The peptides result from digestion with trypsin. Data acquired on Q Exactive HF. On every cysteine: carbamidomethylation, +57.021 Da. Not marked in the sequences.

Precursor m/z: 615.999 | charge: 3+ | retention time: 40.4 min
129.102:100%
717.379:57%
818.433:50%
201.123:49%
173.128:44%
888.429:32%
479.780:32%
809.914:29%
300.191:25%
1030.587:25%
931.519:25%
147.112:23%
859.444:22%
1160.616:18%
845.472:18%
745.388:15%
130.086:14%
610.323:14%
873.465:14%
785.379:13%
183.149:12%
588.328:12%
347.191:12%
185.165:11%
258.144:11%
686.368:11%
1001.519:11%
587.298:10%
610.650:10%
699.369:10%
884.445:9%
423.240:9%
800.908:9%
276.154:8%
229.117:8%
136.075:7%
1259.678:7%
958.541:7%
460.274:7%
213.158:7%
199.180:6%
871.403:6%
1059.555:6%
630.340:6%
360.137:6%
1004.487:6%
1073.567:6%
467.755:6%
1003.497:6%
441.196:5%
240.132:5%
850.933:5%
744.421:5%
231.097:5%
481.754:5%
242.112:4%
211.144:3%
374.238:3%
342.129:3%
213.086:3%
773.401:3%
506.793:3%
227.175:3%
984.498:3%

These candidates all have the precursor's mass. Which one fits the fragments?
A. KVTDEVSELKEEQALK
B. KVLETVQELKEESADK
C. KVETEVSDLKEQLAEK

Choose C, KVETEVSDLKEQLAEK.

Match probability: 99%
Peak annotations:
* 129.102 = y1-18
* 130.086 = y1-17
* 147.112 = y1
* 201.123 = internal VE-28
* 211.144 = b2-17
* 213.086 = internal ET-18
* 229.117 = internal VE
* 231.097 = internal ET
* 258.144 = y2-18
* 276.154 = y2
* 342.129 = internal ETE-18
* 347.191 = y3
* 360.137 = internal ETE
* 423.240 = y7^2+
* 460.274 = y4
* 479.780 = y8^2+
* 587.298 = b5
* 588.328 = y5
* 610.323 = parent-17^3+
* 630.340 = y11^2+
* 686.368 = b6
* 699.369 = y6-18
* 717.379 = y6
* 745.388 = y13^2+
* 773.401 = b7
* 800.908 = y14-18^2+
* 809.914 = y14^2+
* 845.472 = y7
* 850.933 = y15-17^2+
* 859.444 = y15^2+
* 871.403 = b8-17
* 888.429 = b8
* 958.541 = y8
* 984.498 = b9-17
* 1001.519 = b9
* 1073.567 = y9
* 1160.616 = y10
* 1259.678 = y11